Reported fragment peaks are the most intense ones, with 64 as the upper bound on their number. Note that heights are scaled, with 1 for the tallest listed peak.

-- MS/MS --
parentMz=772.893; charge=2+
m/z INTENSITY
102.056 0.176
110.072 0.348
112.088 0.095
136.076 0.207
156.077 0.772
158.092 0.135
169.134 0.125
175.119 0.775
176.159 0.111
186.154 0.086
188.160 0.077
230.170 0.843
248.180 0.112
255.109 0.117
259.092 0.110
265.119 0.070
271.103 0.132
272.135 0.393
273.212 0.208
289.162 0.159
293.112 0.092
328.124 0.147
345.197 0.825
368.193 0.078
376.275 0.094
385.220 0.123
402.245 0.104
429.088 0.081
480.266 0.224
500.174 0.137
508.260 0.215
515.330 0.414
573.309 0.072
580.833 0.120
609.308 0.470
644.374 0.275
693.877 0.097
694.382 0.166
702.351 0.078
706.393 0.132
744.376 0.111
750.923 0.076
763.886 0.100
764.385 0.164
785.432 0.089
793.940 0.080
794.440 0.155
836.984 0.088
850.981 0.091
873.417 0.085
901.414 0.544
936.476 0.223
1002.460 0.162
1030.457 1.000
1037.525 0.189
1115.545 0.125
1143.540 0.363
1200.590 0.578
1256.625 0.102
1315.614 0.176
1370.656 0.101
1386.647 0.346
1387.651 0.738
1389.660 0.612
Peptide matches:
1. [TMT6plex]-DYTYEELLNR, 99%
Calculated mass: 1543.7721 Da | Bond coverage: 8 of 9 | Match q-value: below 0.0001 | From protein: Eukaryotic translation initiation factor 2 subunit 2 (Eif2s2, A6KI11) | Order taken from the database: Y4-E5
Labelled peaks:
m/z 175.119: y1 +R
m/z 289.162: y2 +N
m/z 402.245: y3 +L
m/z 515.330: y4 +L
m/z 644.374: y5 +E
m/z 936.476: y7 +YE
m/z 1037.525: y8 +T
m/z 1200.590: y9 +Y
m/z 345.197: b1 +[TMT6plex]-D
m/z 508.260: b2 +Y
m/z 609.308: b3 +T
m/z 901.414: b5 +YE
m/z 1030.457: b6 +E
m/z 1143.540: b7 +L
m/z 1256.625: b8 +L
m/z 1370.656: b9 +N
m/z 158.092: y1-NH3
m/z 272.135: y2-NH3
m/z 385.220: y3-NH3
m/z 480.266: a2
m/z 873.417: a5
m/z 1002.460: a6
m/z 1115.545: a7
m/z 763.886: precursor-H2O²⁺
m/z 764.385: precursor-NH3²⁺
m/z 259.092: internal-EE
m/z 265.119: internal-YT
m/z 293.112: internal-YE
m/z 102.056: immonium E
m/z 112.088: immonium R-NH3
m/z 136.076: immonium Y
m/z 230.170: tag ion

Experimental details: The sample was sourced from Rattus norvegicus. The study asks how glucose stimulation changes protein phosphorylation and kinase activity over time in insulin-secreting rat beta-cells. INS-1E cells were exposed to high glucose (16.7 mM) or kept at low glucose (2.5 mM) for 5, 30 and 60 min. Samples were TMT10plex-multiplexed, so each run holds several conditions, and both phospho-enriched and non-enriched fractions were analysed. Recorded for this sample: strain: INS-1E; material: cell lysate; medium: Krebs-Ringer bicarbonate HEPES buffer; multiplexed conditions: high glucose 16.7 mM and low glucose 2.5 mM at 5, 30 and 60 min. The digesting enzyme was trypsin. Spectrometer: LTQ Orbitrap Elite.